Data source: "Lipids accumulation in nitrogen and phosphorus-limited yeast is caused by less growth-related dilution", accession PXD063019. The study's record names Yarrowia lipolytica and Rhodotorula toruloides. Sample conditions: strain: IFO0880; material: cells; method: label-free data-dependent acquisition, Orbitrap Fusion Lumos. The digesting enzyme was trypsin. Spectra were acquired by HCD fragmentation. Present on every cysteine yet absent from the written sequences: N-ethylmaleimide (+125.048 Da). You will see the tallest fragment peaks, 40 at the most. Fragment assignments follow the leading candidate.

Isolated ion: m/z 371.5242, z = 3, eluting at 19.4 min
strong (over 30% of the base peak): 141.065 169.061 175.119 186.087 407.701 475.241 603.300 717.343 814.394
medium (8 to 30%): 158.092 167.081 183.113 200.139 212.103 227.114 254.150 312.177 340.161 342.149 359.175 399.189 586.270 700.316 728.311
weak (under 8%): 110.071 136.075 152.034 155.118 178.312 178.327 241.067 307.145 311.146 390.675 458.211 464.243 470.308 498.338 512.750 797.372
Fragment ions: 175.119 [y1 +R], 312.177 [y2 +H], 475.241 [y3 +Y], 603.300 [y4 +Q], 717.343 [y5 +N], 359.175 [y5²⁺], 814.394 [y6 +P], 407.701 [y6²⁺], 464.243 [y7²⁺ +L], 186.087 [b2 +AN], 458.211 [y3-NH3], 586.270 [y4-NH3], 700.316 [y5-NH3], 797.372 [y6-NH3], 399.189 [y6-NH3²⁺], 512.750 [y8-NH3²⁺], 169.061 [b2-NH3], 158.092 [a2], 212.103 [PN internal], 340.161 [PNQ internal], 110.071 [imm(H)], 136.075 [imm(Y)]
Possible identities:
1. ANLPNQYHR (confidence 0.99)
Chemical formula: C48H73N17O14
Monoisotopic mass: 1111.5523 Da
Precursor error: -1.4 ppm
Intensity explained: 76%
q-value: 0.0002